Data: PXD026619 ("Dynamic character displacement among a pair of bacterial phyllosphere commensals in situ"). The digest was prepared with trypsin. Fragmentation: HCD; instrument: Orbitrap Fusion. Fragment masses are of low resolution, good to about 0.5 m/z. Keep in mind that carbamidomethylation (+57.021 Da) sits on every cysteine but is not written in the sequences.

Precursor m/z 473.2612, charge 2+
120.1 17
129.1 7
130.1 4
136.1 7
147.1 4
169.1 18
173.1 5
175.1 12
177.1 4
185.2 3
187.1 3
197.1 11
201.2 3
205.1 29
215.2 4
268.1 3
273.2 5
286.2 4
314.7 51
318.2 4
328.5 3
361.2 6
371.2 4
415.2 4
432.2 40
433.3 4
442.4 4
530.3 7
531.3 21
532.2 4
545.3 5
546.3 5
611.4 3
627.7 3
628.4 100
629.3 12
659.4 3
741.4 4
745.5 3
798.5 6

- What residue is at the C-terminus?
  Arginine (R).

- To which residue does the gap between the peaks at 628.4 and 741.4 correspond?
  Here the gap is 113.0, a match for leucine or isoleucine (L/I) with its residue mass of 113.1.

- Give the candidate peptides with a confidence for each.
    FGLPVAGER, secure

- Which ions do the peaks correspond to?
  y1 at 175.1 | a2 at 177.1 | b2-18 at 187.1 | b2 at 205.1 | y2-18 at 286.2 | y6^2 at 314.7 | b3 at 318.2 | y3 at 361.2 | y7^2 at 371.2 | y4 at 432.2 | y4+i at 433.3 | y5 at 531.3 | y5+i at 532.2 | y6-17 at 611.4 | y6 at 628.4 | y6+i at 629.3 | y7 at 741.4 | y8 at 798.5

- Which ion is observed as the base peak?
  mz=628.4; ion=y6; description=the last 6 residues (PVAGER), charge 1+

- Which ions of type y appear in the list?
  y1, y3, y4, y5, y6, y7 and y8.

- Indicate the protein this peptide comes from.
  YkuD domain-containing protein (N4G62_18010, A0ABU5LW10, Sphingomonas sanguinis), residues 142 to 150 (not unique: other genes encoding it, 4).